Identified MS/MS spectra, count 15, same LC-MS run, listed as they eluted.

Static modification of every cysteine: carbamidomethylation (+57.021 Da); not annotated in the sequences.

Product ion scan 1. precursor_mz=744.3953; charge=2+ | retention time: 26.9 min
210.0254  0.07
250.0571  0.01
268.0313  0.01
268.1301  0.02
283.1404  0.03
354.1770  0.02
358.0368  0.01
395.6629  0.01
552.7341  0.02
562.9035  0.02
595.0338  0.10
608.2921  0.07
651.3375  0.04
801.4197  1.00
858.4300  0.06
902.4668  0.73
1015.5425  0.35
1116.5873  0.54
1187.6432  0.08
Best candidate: AGATATLTPGNTTGVR
How sure: 90%
Could also be: nothing close
Modifications: none; Formula: C61H106N20O23; Cleavages seen: 5 of 15; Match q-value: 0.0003; Protein's organism: Clavibacter nebraskensis; Residues the ladder does not order: A1-T4, P9-R16
Ion assignments: 801.4197 y8, 902.4668 y9, 1015.5425 y10, 1116.5873 y11, 1187.6432 y12, 283.1404 b4-H2O, 354.1770 b5-H2O

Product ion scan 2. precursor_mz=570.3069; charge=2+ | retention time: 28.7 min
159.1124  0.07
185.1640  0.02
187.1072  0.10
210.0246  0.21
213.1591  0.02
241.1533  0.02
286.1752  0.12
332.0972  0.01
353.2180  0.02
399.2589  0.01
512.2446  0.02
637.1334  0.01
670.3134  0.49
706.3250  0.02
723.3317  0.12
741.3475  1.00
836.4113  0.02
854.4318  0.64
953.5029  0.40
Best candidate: SVVLATGSYSR
How sure: 99%
Could also be: nothing close
Modifications: none; Formula: C49H82N14O17; Cleavages seen: 5 of 10; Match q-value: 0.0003; Protein's organism: Clavibacter nebraskensis; Residues the ladder does not order: S1-V2, T6-G7, S8-R11
Ion assignments: 512.2446 y4, 670.3134 y6, 741.3475 y7, 854.4318 y8, 953.5029 y9, 187.1072 b2, 286.1752 b3, 399.2589 b4, 159.1124 a2, 185.1640 internal VL-CO, 213.1591 internal VL

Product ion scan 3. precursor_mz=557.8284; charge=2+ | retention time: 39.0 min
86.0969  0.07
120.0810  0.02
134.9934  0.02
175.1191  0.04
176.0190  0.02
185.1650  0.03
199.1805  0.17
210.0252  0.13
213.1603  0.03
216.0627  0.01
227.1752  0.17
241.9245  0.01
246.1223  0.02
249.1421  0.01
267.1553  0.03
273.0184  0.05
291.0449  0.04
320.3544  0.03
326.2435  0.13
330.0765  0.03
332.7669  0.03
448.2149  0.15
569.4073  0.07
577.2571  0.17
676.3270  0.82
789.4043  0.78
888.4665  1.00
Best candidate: LLVIVEGTDR
How sure: 99%
Could also be: nothing close
Modifications: none; Formula: C49H87N13O16; Cleavages seen: 6 of 9; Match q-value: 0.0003; Protein's organism: Clavibacter nebraskensis; Residues the ladder does not order: G7-D9
Ion assignments: 175.1191 y1, 448.2149 y4, 577.2571 y5, 676.3270 y6, 789.4043 y7, 227.1752 b2, 326.2435 b3, 199.1805 a2, 185.1650 internal LV-CO, 213.1603 internal LV, 86.0969 imm L/I

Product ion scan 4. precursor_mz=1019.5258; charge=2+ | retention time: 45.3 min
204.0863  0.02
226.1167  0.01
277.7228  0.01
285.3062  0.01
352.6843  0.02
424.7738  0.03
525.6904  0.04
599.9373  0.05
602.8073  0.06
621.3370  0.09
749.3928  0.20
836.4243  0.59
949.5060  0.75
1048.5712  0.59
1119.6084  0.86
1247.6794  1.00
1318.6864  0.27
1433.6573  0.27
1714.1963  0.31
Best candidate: LETTSSTAGAAVISGAFQQAK
How sure: 90%
Could also be: nothing close
Modifications: none; Formula: C87H144N24O32; Cleavages seen: 8 of 20; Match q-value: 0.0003; Protein's organism: Clavibacter nebraskensis; Residues the ladder does not order: L1-T7, G9-A10, G15-A16, F17-K21
Ion assignments: 621.3370 y5, 749.3928 y7, 836.4243 y8, 949.5060 y9, 1048.5712 y10, 1119.6084 y11, 1247.6794 y13, 1318.6864 y14

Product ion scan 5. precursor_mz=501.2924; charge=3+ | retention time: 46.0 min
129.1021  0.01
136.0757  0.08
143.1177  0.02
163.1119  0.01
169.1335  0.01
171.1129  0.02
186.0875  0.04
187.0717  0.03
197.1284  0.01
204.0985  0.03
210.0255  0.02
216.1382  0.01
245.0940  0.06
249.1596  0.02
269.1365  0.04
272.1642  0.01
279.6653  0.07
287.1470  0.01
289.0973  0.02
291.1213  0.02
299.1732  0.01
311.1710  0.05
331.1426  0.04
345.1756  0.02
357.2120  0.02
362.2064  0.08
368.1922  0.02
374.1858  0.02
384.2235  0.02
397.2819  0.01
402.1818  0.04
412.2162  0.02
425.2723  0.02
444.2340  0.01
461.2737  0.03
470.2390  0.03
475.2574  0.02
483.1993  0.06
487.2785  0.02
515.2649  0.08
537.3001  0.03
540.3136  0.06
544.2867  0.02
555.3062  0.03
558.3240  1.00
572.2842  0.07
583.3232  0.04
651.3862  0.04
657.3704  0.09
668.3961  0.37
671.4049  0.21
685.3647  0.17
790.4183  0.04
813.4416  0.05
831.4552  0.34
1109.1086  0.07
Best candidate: DKLPTLYLPVNTK
How sure: 99%
Could also be: nothing close
Modifications: none; Formula: C70H116N16O20; Cleavages seen: 7 of 12; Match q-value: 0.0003; Protein's organism: Clavibacter nebraskensis; Residues the ladder does not order: D1-L3, P4-T5, N11-K13
Ion assignments: 362.2064 y3, 461.2737 y4, 558.3240 y5, 279.6653 y5++, 671.4049 y6, 357.2120 b3, 555.3062 b5, 668.3961 b6, 831.4552 b7, 129.1021 y1-H2O, 345.1756 y3-NH3, 540.3136 y5-H2O, 537.3001 b5-H2O, 813.4416 b7-H2O, 216.1382 a2, 169.1335 internal PV-CO, 197.1284 internal PV, 311.1710 internal PVN, 412.2162 internal PVNT, 425.2723 internal LPTL, 475.2574 internal PTLY, 136.0757 imm Y

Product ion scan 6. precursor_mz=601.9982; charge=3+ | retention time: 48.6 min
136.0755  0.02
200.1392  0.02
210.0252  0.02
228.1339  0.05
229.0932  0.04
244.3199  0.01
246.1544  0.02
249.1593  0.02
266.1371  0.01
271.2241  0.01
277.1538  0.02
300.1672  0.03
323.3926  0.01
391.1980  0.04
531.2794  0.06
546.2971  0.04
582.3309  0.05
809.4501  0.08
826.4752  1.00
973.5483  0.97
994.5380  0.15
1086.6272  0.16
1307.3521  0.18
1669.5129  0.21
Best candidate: GGNVYINIFPDRPLTK
How sure: 90%
Could also be: nothing close
Modifications: none; Formula: C83H130N22O23; Cleavages seen: 4 of 15; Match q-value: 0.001; Protein's organism: Clavibacter nebraskensis; Residues the ladder does not order: G1-N3, V4-N7, P10-K16
Ion assignments: 826.4752 y7, 973.5483 y8, 1086.6272 y9, 229.0932 b3, 809.4501 y7-NH3, 200.1392 internal IN-CO, 228.1339 internal IN, 249.1593 internal YI-CO, 277.1538 internal YI, 391.1980 internal YIN, 136.0755 imm Y

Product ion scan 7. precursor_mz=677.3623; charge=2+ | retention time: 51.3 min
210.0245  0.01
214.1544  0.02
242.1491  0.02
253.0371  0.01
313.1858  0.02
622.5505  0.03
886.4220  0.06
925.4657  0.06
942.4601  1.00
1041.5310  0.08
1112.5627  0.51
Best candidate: QLAVGAYDTLFR
How sure: 90%
Could also be: nothing close
Modifications: none; Formula: C62H96N16O18; Cleavages seen: 3 of 11; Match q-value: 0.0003; Protein's organism: Clavibacter nebraskensis; Residues the ladder does not order: Q1-L2, G5-R12
Ion assignments: 942.4601 y8, 1041.5310 y9, 1112.5627 y10, 242.1491 b2, 313.1858 b3, 214.1544 a2

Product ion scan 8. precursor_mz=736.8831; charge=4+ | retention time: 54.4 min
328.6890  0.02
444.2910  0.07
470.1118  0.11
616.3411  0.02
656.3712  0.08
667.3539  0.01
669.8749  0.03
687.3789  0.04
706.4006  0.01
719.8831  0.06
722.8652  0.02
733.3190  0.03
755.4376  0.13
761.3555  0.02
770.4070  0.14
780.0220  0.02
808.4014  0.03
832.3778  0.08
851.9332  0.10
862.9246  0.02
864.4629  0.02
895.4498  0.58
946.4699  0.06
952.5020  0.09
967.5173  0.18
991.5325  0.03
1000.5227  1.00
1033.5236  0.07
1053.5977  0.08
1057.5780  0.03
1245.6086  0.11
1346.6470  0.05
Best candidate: AVGDFDAGVIPISYTTVRDPDVPDVAVR
How sure: 90%
Could also be: nothing close
Modifications: none; Formula: C131H206N34O43; Cleavages seen: 11 of 27; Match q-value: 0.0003; Protein's organism: Clavibacter nebraskensis; Residues the ladder does not order: A1-G8, P11-I12, T16-D19, P20-D21, P23-D24, V25-R28
Ion assignments: 444.2910 y4, 656.3712 y6, 328.6890 y6++, 755.4376 y7, 967.5173 y9, 719.8831 y13++, 770.4070 y14++, 851.9332 y15++, 895.4498 y16++, 1000.5227 y18++, 667.3539 y18+++, 733.3190 b8, 832.3778 b9

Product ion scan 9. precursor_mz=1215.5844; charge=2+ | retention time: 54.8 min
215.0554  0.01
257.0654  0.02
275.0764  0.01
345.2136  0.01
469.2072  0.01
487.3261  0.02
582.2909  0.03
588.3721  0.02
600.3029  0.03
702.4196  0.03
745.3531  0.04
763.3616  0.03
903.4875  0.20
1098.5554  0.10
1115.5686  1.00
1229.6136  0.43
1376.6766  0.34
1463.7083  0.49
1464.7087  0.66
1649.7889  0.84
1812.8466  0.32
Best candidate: TTGISSAYWSFNPDSNNTGGLLK
How sure: 90%
Could also be: nothing close
Modifications: none; Formula: C107H160N28O37; Cleavages seen: 10 of 22; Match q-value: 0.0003; Protein's organism: Clavibacter nebraskensis; Residues the ladder does not order: T1-A7, P13-D14, S15-N16, G19-K23
Ion assignments: 487.3261 y5, 588.3721 y6, 702.4196 y7, 903.4875 y9, 1115.5686 y11, 1229.6136 y12, 1376.6766 y13, 1463.7083 y14, 1649.7889 y15, 1812.8466 y16, 1098.5554 y11-NH3, 600.3029 b7-H2O, 763.3616 b8-H2O, 1464.7087 y14 M+1

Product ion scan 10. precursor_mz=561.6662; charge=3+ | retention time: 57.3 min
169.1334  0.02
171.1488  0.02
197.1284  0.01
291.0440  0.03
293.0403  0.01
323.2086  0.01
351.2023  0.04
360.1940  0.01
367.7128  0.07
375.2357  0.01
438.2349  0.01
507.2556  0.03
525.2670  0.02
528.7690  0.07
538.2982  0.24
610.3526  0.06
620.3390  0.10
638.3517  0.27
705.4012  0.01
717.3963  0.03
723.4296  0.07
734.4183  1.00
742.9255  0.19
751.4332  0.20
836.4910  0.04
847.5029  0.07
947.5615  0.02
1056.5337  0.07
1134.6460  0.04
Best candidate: VVPPGVSSLLPVYISR
How sure: 90%
Could also be: nothing close
Modifications: none; Formula: C79H131N19O21; Cleavages seen: 6 of 15; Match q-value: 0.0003; Protein's organism: Clavibacter nebraskensis; Residues the ladder does not order: P3-V6, S7-L9, P11-V12, I14-R16
Ion assignments: 375.2357 y3, 538.2982 y4, 734.4183 y6, 367.7128 y6++, 847.5029 y7, 1134.6460 y10, 742.9255 y14++, 836.4910 b9, 620.3390 y5-NH3, 717.3963 y6-NH3, 171.1488 a2, 169.1334 internal VP-CO, 197.1284 internal VP, 351.2023 internal VPPG, 360.1940 internal PVY, 438.2349 internal PPGVS, 525.2670 internal PPGVSS

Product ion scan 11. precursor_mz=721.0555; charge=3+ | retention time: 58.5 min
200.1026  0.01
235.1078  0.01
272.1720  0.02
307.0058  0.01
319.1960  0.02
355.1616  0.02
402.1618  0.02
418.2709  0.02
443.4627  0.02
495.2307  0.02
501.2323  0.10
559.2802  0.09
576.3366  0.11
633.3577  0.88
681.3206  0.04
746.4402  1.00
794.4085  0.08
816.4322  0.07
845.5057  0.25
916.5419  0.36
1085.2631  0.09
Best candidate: VDGTQPTISFAQAVLGGTVTAK
How sure: 90%
Could also be: nothing close
Modifications: none; Formula: C95H157N25O32; Cleavages seen: 8 of 21; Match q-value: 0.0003; Protein's organism: Clavibacter nebraskensis; Residues the ladder does not order: V1-Q5, P6-Q12, G17-T18, T20-K22
Ion assignments: 319.1960 y3, 418.2709 y4, 576.3366 y6, 633.3577 y7, 746.4402 y8, 845.5057 y9, 916.5419 y10, 501.2323 b5, 355.1616 b4-H2O, 681.3206 b7-H2O, 794.4085 b8-H2O, 200.1026 internal AQ, 235.1078 internal SF, 402.1618 internal DGTQ

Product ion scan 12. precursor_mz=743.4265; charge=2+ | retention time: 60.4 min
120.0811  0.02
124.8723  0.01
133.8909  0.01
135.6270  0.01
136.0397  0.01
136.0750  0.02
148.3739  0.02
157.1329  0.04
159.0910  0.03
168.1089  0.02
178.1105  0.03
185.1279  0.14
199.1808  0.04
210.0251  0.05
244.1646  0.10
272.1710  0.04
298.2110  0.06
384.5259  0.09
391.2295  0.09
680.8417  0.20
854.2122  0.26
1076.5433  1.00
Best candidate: LALIGDQWVVFPK
How sure: 90%
Could also be: nothing close
Modifications: none; Formula: C73H112N16O17; Cleavages seen: 4 of 12; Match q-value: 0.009; Protein's organism: Clavibacter nebraskensis; Residues the ladder does not order: L1-A2, I4-V10, P12-K13
Ion assignments: 244.1646 y2, 391.2295 y3, 185.1279 b2, 298.2110 b3, 157.1329 a2, 120.0811 imm F, 159.0910 imm W

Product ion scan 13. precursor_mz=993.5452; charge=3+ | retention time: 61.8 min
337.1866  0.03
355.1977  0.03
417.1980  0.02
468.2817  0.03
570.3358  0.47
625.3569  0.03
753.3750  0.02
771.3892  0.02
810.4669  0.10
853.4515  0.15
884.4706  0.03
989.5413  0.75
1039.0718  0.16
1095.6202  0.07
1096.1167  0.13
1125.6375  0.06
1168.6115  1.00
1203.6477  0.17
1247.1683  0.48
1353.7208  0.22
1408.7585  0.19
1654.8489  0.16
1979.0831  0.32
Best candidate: ALTSISSELVPLLTAEGKPAFPADPAVQR
How sure: 90%
Could also be: nothing close
Modifications: none; Formula: C134H220N34O42; Cleavages seen: 12 of 28; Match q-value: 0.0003; Protein's organism: Clavibacter nebraskensis; Residues the ladder does not order: A1-I5, S7-E8, P11-L12, T14-E16, G17-K18, P19-A20, P22-D24, P25-R29
Ion assignments: 570.3358 y5, 853.4515 y8, 1168.6115 y11, 1353.7208 y13, 1654.8489 y16, 884.4706 y17++, 989.5413 y19++, 1039.0718 y20++, 1095.6202 y21++, 1203.6477 y23++, 1247.1683 y24++, 1979.0831 b20, 355.1977 b4-H2O, 468.2817 b5-H2O, 771.3892 b8-H2O, 417.1980 internal ISSE, 625.3569 internal PLLTAE, 1096.1167 y21++ M+1

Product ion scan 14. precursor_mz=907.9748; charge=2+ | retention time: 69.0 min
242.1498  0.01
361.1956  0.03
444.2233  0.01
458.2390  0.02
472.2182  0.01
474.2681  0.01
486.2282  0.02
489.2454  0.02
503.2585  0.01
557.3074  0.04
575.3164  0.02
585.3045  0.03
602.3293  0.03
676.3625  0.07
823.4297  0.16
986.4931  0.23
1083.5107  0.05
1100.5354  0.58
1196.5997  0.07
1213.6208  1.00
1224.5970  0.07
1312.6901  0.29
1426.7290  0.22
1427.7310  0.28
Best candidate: IAGFNVLNYFTTLGER
How sure: 99%
Could also be: nothing close
Modifications: none; Formula: C84H127N21O24; Cleavages seen: 10 of 15; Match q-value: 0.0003; Protein's organism: Clavibacter nebraskensis; Residues the ladder does not order: I1-G3, L13-R16
Ion assignments: 474.2681 y4, 575.3164 y5, 676.3625 y6, 823.4297 y7, 986.4931 y8, 1100.5354 y9, 1213.6208 y10, 1312.6901 y11, 1426.7290 y12, 242.1498 b3, 503.2585 b5, 602.3293 b6, 557.3074 y5-H2O, 1083.5107 y9-NH3, 1196.5997 y10-NH3, 585.3045 b6-NH3, 1427.7310 y12 M+1

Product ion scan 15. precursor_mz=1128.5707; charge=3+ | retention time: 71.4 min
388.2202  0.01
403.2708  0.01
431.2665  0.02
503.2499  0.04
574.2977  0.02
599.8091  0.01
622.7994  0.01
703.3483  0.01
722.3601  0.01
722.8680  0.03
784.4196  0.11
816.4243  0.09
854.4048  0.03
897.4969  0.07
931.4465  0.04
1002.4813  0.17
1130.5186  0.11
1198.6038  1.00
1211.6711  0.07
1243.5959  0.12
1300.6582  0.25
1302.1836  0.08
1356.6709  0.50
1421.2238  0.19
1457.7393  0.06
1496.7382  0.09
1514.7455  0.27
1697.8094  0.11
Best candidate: VTIPEGQTAAQAFELIAEGTGTPVADLEAAAADR
How sure: 90%
Could also be: nothing close
Modifications: none; Formula: C146H235N39O53; Cleavages seen: 10 of 33; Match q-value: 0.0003; Protein's organism: Clavibacter nebraskensis; Residues the ladder does not order: V1-E18, G21-T22, P23-V24, A30-R34
Ion assignments: 503.2499 y5, 574.2977 y6, 703.3483 y7, 816.4243 y8, 931.4465 y9, 1002.4813 y10, 1198.6038 y12, 599.8091 y12++, 1356.6709 y14, 1457.7393 y15, 1514.7455 y16, 1496.7382 y16-H2O, 1697.8094 y18-NH3

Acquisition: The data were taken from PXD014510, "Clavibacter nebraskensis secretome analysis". Taxonomy: Clavibacter nebraskensis NCPPB 2581. Secretomes of a highly aggressive and a weakly aggressive Clavibacter nebraskensis strain were compared after growth in host (corn) and non-host (tomato) xylem sap. The design crosses two strains with two xylem sap media, with biological replicates, analysed by bottom-up proteomics. Protease: trypsin. Run on Q Exactive.